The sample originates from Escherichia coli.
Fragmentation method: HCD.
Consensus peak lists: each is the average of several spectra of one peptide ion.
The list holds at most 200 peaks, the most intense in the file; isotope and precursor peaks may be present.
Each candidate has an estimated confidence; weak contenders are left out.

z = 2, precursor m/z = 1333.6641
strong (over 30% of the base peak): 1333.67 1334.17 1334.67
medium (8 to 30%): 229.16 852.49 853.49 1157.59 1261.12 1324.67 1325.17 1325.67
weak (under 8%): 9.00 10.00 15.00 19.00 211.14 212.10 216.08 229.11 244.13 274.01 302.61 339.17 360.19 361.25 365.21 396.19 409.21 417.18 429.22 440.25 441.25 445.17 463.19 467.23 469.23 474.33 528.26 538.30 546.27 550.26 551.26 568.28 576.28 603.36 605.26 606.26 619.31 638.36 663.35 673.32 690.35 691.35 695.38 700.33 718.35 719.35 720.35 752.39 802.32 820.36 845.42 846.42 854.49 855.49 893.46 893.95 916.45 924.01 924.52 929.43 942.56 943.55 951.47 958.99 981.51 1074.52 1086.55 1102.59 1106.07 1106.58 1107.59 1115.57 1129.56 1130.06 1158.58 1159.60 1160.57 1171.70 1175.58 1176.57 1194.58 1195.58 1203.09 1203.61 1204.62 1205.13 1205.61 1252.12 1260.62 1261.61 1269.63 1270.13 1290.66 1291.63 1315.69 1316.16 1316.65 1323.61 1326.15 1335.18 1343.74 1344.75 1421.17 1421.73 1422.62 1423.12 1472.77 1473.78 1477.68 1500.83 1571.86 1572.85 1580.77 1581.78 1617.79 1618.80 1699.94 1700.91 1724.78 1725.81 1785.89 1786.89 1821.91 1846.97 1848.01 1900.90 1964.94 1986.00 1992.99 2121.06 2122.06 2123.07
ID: Q(pyro)LNGATIAEPAPYRDIQGLEHFDK (firm, 99%)
PTMs: cyclisation to pyroglutamate on Q1
Chemical formula: C119H180N32O38
Calculated mass: 2665.3136 Da
Bonds covered: 14 of 23
Protein match: UvrABC system protein A (uvrA, P0A698)
Order not fixed by the main ion series: Q1-N3, P10-A11, P12-D15, I16-Q17, G18-E20
Fragment matches: 244.13 y2-H2O, 339.17 b3, 396.19 b4, 409.21 y3, 429.22 int(PAPY), 467.23 b5, 528.26 y4-H2O, 546.27 y4, 550.26 b6-H2O, 551.26 b6-H2O isotope, 568.28 b6, 663.35 b7-H2O, 700.33 int(PAPYRD), 752.39 b8, 845.42 y7, 846.42 y7 isotope, 893.46 y15^2, 893.95 y15^2 isotope, 1086.55 y9, 1129.56 b21^2, 1130.06 b21^2 isotope, 1194.58 b22-NH3^2, 1203.09 b22^2, 1203.61 b22^2 isotope, 1252.12 b23-NH3^2, 1260.62 b23^2, 1261.12 b23^2 isotope, 1261.61 b23^2 2nd isotope, 1269.63 y23-NH3^2, 1270.13 y23-NH3^2 isotope, 1291.63 b13-H2O, 1324.67 precursor-H2O^2, 1325.17 precursor-H2O^2 isotope, 1325.67 precursor-H2O^2 2nd isotope, 1326.15 precursor-H2O^2 3rd isotope, 1333.67 precursor^2, 1334.17 precursor^2 isotope, 1334.67 precursor^2 2nd isotope, 1335.18 precursor^2 3rd isotope, 1580.77 b15, 1581.78 b15 isotope, 1617.79 y13, 1618.80 y13 isotope, 1785.89 y15, 1786.89 y15 isotope, 1821.91 b17, 1986.00 y17, 2121.06 b20, 2122.06 b20 isotope, 2123.07 b20 2nd isotope
Another precursor seems to contribute: EEGFIEDFKVEGDTKPELELTLK (2+), giving 361.25 y3, 463.19 b4, 474.33 y4, 576.28 b5, 603.36 y5, 942.56 y8, 1171.70 y10, 1323.61 b11, 1343.74 y12, 1472.77 y13, 1571.86 y14, 1699.94 y15